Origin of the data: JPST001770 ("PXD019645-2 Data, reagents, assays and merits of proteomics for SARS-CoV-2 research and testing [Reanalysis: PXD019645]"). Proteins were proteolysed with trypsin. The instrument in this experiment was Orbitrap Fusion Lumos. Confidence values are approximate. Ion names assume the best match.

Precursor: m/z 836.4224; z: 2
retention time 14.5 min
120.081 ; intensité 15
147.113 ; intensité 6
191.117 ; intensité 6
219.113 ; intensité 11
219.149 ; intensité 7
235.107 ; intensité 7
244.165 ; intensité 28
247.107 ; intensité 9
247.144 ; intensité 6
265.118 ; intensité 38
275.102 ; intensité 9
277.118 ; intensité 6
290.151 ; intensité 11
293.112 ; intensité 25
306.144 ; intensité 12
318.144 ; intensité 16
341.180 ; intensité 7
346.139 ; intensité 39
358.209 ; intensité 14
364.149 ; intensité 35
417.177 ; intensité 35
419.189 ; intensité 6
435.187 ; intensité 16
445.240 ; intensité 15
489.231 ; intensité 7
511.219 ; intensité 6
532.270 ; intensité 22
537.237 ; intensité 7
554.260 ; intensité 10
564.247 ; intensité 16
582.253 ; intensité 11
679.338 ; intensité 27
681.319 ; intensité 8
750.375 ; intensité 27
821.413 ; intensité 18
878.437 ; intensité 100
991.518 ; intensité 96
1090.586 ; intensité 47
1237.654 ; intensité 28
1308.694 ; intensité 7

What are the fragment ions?
120.081  imm(F)
147.113  y1
191.117  internal-AF-CO
219.113  internal-AF
219.149  internal-FV-CO
235.107  internal-YA
244.165  y2
247.144  internal-FV
265.118  a2
275.102  b2-H2O
290.151  internal-AAF
293.112  b2
306.144  internal-YAA
341.180  y3-NH3
346.139  b3-H2O
358.209  y3
364.149  b3
417.177  b4-H2O
435.187  b4
445.240  y4
532.270  y5
554.260  a5
564.247  b5-H2O
582.253  b5
679.338  y6
681.319  b6
750.375  y7
821.413  y8
878.437  y9
991.518  y10
1090.586  y11
1237.654  y12
1308.694  y13

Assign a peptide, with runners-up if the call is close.
EYAAFVLGAAFSSNPK
Confidence: 99%

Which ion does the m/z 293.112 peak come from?
m/z 293.112 is identified as b2, representing the first 2 residues (EY), charge 1+.

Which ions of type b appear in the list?
b2, b3, b4, b5 and b6.

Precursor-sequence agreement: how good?
Calculation gives m/z 836.4225, hence an error of -0.1 ppm.